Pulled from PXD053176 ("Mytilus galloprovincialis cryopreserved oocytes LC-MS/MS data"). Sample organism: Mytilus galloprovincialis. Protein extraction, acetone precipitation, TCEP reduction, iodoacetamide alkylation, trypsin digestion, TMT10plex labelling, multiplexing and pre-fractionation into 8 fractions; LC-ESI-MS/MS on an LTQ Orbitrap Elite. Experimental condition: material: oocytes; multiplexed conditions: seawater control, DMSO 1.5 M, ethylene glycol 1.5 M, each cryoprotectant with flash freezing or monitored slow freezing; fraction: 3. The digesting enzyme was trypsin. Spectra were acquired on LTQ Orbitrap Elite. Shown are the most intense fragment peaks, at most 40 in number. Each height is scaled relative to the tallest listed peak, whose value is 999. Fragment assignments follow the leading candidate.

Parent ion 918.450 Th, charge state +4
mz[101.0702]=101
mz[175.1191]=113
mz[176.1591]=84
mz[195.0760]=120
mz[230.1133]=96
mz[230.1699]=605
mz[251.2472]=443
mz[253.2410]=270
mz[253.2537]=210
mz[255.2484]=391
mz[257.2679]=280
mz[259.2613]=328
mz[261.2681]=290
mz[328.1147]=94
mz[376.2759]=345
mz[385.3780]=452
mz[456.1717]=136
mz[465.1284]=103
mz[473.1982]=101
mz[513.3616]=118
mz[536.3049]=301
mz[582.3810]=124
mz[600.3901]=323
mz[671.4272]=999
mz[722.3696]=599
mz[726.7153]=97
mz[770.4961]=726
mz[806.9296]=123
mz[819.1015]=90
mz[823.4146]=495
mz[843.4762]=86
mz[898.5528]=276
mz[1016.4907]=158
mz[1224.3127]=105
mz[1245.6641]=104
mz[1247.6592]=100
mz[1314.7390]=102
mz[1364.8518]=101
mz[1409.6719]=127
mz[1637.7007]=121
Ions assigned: imm Q = 101.0702; internal-TQ = 230.1133; whole tag = 230.1699; y1 = 376.2759; internal-SM[Oxidation]DD = 465.1284; internal-TQDQ = 473.1982; b3 = 513.3616; y2 = 536.3049; b4-H2O = 582.3810; b4 = 600.3901; b5 = 671.4272; y4 = 722.3696; b6 = 770.4961; y5 = 823.4146; b7 = 898.5528; y10 = 1409.6719
Best hit: [TMT6plex]-GILSAVQNSM[Oxidation]DDLTQDQTVQETDITGEC[Carbamidomethyl]K[TMT6plex] - probable
Calculated mass: 3669.7755 Da; Intensity explained: 55%; Bond coverage: 10 of 28; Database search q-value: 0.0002; Measured neutral mass: 3669.771 Da; Order taken from the database: G1-L3, N8-V19, Q20-I24, G26-E27